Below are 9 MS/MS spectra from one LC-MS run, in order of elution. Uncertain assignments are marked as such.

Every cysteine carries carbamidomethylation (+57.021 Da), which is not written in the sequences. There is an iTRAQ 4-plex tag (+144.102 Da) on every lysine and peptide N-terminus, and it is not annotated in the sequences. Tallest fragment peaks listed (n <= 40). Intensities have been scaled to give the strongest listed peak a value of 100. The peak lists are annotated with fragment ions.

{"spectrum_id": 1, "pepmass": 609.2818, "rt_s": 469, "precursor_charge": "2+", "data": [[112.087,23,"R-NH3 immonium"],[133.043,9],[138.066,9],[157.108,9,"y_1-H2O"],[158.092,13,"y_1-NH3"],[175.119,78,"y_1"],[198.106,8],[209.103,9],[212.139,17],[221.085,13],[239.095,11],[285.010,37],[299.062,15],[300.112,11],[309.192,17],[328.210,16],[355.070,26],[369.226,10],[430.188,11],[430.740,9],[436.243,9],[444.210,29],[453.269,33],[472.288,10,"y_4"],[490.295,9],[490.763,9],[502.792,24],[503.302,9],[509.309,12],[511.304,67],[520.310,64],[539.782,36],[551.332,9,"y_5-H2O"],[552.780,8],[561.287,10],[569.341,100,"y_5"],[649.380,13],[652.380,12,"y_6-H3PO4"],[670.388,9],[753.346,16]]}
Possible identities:
  S[+79.9663]RT[+79.9663]PPVTR, probability 98%

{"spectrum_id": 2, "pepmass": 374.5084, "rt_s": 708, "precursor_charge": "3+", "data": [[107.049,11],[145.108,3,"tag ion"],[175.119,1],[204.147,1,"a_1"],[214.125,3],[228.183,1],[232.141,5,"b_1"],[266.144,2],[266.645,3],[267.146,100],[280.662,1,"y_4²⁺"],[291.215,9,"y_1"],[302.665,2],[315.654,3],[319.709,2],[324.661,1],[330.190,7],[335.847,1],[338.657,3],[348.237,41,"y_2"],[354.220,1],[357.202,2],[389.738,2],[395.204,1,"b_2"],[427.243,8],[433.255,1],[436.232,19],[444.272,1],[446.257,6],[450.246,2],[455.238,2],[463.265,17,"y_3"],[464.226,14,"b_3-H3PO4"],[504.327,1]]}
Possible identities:
  SYS[+79.9663]PDGK, probability 99%

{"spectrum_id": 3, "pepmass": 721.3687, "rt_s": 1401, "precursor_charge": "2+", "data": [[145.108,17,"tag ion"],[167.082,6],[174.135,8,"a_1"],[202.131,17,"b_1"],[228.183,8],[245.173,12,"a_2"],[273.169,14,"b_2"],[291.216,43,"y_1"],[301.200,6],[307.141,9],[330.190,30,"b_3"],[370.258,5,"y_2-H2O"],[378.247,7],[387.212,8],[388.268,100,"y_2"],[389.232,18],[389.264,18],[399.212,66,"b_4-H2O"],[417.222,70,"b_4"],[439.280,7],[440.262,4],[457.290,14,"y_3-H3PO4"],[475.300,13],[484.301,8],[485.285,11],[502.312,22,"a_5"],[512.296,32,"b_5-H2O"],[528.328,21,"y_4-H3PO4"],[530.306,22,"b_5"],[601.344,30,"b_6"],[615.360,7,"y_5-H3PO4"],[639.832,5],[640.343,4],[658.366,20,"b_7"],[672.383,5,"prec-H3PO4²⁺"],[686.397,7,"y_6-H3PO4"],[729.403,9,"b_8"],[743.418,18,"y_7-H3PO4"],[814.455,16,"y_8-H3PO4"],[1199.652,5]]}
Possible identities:
  GAGSIAGASAS[+79.9663]PK, probability 85%
  GAGSIAGAS[+79.9663]ASPK, probability 10%
The peaks do not settle the modification site.

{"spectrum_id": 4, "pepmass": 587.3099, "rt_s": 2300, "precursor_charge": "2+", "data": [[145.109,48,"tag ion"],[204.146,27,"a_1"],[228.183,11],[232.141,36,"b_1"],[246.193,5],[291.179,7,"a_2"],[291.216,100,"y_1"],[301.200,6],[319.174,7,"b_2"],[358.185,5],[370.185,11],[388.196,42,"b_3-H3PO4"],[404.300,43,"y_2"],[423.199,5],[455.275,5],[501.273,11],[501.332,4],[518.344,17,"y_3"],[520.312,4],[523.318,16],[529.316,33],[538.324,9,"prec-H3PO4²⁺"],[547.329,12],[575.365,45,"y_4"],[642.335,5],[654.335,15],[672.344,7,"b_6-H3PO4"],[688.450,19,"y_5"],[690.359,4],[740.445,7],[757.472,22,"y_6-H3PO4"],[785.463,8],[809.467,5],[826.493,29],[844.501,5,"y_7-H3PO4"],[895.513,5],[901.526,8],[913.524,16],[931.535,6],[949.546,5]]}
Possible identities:
  SSS[+79.9663]LGNLK, probability 99%

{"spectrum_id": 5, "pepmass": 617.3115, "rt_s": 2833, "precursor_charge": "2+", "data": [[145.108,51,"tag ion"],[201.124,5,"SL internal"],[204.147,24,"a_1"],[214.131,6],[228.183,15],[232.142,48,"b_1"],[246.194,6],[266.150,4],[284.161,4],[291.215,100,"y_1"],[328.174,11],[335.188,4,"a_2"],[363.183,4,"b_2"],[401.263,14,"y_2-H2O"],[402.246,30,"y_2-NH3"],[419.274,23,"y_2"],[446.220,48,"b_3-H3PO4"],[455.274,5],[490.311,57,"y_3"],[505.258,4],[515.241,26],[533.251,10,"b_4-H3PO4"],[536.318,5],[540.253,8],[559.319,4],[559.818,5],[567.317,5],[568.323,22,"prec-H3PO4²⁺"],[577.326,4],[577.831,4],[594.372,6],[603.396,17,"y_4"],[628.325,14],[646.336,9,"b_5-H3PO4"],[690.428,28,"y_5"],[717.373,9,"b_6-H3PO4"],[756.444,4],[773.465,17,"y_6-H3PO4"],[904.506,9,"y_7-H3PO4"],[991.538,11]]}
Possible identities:
  SMT[+79.9663]SLAQK, probability 98%

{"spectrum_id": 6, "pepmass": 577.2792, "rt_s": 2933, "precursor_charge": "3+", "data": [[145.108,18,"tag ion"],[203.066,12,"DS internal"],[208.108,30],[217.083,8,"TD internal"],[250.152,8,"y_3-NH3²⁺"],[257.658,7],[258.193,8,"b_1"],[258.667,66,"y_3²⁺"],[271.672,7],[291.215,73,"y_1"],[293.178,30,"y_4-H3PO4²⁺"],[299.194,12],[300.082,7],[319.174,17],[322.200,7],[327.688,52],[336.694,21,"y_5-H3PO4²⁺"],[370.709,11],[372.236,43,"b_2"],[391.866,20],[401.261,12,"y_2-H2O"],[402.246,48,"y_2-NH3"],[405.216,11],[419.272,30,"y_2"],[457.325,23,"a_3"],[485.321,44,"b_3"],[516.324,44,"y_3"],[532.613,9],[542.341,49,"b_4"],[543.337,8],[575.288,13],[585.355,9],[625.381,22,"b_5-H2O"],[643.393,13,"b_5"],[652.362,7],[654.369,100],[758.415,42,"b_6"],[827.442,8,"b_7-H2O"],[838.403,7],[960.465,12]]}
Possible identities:
  LNLGTDSDSS[+79.9663]PQK, probability 98%

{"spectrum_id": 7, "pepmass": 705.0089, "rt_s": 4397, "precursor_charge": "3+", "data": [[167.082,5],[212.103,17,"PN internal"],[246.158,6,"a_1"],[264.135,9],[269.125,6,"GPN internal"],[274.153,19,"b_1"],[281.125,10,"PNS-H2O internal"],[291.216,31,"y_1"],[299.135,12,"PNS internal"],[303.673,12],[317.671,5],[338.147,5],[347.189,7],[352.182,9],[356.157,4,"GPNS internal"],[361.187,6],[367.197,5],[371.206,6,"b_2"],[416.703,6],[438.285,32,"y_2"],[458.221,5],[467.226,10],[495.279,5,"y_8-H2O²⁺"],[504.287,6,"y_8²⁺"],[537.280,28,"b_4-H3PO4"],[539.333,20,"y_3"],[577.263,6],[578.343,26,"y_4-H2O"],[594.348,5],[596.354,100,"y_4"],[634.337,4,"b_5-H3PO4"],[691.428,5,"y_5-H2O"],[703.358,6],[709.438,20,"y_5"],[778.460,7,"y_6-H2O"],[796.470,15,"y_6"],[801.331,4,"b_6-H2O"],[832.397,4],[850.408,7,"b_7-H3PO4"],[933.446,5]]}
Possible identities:
  EPPS[+79.9663]PSETGPNSLGTFK, probability 98%

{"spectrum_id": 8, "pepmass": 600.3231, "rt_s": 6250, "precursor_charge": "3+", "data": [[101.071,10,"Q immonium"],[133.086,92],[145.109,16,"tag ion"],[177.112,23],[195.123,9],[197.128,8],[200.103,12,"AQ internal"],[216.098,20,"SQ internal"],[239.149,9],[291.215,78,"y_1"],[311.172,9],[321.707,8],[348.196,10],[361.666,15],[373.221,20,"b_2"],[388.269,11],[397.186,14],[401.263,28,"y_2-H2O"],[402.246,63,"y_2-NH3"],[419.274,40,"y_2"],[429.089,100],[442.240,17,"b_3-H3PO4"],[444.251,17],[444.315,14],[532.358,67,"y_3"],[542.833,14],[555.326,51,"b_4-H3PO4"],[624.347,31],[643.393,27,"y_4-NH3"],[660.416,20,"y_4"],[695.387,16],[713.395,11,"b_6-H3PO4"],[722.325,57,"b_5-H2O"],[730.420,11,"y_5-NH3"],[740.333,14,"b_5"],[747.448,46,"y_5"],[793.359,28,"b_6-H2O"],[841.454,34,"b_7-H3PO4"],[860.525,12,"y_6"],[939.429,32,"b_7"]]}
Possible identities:
  IDS[+79.9663]LSAQLSQLQK, probability 99%

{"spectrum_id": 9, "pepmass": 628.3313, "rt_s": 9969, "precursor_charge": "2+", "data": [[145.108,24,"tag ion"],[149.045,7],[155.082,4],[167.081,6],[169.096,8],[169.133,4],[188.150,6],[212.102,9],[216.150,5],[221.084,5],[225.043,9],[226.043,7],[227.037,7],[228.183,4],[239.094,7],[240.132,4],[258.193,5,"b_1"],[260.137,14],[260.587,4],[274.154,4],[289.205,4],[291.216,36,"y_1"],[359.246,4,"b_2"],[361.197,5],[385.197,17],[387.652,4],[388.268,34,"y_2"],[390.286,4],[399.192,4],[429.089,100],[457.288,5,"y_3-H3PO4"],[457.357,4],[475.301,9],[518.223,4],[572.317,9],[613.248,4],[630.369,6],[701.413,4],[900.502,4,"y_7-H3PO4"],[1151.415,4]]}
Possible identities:
  LTVENS[+79.9663]PK, probability 55%
  LT[+79.9663]VENSPK, probability 40%
The peaks do not settle the modification site.

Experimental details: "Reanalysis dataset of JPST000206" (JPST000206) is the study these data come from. Biological source: Homo sapiens. IMAC phosphopeptide enrichment, iTRAQ labelling (metastatic 116/117, parent 114/115), SCX fractionation, reversed-phase LC-MS/MS on LTQ Orbitrap Velos with HCD or CID fragmentation. Sample conditions: strain: HCT116; material: cells; extract: IMAC phosphopeptide enrichment; itraq mix: metastatic clone (116, 117) and non-metastatic parent clone (114, 115). Digest: trypsin. The mass spectrometer was LTQ Orbitrap Velos.